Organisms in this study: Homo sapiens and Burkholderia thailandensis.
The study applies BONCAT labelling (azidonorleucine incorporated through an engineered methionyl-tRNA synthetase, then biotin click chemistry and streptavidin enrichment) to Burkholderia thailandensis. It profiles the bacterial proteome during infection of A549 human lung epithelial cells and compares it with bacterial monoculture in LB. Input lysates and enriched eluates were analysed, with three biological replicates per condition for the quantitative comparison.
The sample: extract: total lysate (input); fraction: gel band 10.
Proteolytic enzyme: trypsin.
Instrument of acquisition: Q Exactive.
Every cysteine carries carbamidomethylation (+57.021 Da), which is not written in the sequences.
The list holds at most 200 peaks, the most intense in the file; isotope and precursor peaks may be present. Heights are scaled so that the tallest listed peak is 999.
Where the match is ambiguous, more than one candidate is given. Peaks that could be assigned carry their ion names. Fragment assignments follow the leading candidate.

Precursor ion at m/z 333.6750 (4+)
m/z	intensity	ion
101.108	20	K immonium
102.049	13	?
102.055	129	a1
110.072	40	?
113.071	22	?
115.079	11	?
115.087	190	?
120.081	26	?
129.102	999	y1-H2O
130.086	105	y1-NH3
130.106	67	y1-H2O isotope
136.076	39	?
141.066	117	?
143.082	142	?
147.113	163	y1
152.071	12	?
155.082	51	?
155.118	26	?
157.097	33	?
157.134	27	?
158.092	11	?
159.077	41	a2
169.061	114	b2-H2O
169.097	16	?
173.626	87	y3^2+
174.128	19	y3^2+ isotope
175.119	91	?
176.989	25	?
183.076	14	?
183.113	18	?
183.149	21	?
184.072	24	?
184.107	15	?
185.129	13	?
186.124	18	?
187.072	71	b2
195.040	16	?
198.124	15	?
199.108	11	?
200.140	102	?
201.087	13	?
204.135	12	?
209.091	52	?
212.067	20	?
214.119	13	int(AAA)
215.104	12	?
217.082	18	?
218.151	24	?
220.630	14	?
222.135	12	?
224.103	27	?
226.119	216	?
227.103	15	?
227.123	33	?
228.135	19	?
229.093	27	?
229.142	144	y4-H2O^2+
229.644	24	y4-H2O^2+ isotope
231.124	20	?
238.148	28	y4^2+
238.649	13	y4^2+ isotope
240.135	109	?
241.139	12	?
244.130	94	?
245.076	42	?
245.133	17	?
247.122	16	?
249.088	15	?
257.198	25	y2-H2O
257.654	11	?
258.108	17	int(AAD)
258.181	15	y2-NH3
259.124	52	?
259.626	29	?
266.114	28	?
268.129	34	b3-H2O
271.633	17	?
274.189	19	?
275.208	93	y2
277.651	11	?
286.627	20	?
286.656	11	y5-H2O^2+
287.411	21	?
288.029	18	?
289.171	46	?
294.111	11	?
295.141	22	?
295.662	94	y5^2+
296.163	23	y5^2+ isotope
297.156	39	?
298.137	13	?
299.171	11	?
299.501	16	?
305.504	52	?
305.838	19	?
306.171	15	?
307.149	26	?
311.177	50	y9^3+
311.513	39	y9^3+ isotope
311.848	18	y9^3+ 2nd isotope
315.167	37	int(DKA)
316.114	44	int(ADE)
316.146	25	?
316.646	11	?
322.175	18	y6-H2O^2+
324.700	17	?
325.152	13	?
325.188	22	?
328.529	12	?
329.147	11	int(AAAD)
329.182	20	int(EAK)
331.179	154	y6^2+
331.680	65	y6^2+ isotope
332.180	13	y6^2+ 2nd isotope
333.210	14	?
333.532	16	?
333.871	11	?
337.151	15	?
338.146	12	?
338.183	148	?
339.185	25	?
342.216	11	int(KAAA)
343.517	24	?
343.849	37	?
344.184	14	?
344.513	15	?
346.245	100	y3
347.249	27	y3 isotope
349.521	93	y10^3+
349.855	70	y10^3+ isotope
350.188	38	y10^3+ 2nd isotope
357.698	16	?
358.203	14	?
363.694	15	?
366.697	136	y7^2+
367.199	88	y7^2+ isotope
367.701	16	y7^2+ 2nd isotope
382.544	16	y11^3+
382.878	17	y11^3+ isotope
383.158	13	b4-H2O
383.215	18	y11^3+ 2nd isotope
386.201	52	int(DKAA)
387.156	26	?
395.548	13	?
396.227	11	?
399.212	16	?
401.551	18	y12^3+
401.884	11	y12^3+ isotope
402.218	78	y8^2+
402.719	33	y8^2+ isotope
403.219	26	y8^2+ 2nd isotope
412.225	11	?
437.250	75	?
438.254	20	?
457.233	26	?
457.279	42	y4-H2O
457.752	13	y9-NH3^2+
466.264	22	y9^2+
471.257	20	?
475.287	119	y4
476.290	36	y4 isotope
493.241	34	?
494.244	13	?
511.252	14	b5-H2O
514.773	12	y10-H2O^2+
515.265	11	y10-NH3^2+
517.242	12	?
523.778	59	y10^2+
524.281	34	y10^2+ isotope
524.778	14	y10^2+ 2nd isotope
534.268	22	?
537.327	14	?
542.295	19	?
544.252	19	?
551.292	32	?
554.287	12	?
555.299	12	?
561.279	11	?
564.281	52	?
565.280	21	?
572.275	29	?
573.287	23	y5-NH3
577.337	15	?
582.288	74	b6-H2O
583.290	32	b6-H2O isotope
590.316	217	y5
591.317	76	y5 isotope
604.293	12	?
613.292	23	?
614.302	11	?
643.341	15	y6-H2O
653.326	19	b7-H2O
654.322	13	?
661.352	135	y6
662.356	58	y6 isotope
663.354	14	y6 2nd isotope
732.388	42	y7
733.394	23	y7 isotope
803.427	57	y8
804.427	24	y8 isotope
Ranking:
* EGVDKAAADEAKK (0.99)
PTMs: none
Chemical formula: C55H94N16O22
Share of listed intensity explained: 58%
Cleavages seen: 12 of 12
Protein: Large ribosomal subunit protein bL12 (rplL, Q2SU18)
Position in protein: 100-112
Residues whose order the peaks leave open: none